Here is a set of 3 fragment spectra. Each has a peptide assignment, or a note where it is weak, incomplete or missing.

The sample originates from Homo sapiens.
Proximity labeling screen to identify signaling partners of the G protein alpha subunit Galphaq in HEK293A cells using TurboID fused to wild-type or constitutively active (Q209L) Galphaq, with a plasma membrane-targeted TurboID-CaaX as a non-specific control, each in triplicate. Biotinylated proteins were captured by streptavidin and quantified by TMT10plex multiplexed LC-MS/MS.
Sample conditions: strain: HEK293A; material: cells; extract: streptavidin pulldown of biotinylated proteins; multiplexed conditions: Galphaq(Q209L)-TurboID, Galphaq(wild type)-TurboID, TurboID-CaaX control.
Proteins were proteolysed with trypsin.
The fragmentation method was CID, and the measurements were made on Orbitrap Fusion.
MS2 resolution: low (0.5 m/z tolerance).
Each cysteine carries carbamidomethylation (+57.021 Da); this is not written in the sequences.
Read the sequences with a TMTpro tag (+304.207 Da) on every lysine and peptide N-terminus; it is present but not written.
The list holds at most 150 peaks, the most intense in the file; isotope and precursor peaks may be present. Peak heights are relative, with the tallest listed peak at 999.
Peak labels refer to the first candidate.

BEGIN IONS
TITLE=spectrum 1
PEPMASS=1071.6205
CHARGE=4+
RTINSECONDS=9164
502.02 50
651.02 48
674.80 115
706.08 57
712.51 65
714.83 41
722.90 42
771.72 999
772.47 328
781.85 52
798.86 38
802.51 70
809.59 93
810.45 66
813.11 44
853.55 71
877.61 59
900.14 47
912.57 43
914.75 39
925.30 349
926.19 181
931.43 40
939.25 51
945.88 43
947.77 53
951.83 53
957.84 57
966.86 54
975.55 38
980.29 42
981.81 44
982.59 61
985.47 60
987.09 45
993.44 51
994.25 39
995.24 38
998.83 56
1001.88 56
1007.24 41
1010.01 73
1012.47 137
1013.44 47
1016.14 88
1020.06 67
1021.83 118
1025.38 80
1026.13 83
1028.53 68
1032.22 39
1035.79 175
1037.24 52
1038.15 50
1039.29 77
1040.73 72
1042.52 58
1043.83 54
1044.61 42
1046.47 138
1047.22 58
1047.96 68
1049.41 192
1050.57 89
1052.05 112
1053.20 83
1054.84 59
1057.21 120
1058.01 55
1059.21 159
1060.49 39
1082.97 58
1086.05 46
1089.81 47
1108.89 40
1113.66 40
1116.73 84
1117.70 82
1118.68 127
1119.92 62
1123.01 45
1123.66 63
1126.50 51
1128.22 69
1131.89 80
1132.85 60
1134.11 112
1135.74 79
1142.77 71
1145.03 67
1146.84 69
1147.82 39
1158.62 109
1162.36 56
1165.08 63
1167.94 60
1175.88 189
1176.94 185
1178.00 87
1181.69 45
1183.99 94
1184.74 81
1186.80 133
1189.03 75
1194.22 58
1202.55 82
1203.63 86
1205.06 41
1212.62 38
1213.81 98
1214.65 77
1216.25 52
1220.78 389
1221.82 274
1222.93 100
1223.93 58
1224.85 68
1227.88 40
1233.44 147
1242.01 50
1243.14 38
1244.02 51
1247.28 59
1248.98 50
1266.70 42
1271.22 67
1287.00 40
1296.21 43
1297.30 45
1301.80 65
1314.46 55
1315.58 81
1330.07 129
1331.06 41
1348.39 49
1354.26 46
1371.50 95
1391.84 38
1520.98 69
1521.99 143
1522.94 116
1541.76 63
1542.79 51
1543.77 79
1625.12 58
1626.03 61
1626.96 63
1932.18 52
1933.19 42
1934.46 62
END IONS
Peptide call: unassigned

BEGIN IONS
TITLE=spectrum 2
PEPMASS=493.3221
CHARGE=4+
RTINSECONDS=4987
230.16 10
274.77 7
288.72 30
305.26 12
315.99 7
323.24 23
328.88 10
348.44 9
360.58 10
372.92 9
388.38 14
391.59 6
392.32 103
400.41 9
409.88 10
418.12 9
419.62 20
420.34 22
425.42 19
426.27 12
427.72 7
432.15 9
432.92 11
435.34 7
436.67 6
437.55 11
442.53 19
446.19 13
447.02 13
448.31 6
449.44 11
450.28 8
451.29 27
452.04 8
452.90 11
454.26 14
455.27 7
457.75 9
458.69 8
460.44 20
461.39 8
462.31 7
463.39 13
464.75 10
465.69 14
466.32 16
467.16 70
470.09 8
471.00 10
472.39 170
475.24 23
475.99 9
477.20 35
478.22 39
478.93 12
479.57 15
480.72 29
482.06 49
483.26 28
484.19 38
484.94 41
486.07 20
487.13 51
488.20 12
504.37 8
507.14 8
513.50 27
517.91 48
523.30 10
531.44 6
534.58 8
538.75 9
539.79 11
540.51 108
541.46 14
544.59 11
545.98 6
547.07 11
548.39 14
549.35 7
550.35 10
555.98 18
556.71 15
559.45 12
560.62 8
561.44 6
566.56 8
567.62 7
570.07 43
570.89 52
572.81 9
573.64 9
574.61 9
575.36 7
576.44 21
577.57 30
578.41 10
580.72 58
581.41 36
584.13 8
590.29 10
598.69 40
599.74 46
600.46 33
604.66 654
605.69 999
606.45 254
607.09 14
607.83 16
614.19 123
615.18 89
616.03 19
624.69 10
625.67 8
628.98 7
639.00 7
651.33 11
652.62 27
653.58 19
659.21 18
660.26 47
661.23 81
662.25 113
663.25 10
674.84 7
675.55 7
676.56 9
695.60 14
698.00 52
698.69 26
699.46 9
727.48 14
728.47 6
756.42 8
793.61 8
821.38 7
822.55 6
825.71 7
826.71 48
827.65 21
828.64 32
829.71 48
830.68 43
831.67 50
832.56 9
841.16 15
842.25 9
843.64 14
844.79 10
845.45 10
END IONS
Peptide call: none found

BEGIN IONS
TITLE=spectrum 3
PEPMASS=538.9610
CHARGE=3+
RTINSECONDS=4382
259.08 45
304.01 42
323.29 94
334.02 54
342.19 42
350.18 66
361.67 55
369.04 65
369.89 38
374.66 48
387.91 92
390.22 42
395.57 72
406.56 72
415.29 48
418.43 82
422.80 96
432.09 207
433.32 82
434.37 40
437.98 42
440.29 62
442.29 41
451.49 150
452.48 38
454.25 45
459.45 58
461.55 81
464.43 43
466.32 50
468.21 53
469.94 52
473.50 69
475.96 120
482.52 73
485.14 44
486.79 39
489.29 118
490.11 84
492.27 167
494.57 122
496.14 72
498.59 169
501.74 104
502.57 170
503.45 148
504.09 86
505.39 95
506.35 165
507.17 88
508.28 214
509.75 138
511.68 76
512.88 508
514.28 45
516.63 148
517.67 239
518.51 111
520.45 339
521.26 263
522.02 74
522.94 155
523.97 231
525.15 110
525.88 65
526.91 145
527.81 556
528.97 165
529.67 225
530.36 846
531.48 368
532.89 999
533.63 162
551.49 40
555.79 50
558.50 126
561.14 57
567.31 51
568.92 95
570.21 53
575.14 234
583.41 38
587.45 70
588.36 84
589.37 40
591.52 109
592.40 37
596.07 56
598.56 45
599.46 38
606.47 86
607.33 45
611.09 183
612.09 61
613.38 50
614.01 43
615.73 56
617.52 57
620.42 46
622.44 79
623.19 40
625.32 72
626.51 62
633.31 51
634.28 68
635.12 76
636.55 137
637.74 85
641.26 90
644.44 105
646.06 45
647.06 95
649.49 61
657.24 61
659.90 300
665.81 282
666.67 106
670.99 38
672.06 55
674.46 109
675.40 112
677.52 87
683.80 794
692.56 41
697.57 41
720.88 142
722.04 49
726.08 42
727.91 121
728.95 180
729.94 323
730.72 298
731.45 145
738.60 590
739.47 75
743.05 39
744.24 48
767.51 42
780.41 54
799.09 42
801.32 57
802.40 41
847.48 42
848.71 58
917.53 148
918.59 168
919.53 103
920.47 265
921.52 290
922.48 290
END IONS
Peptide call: unidentified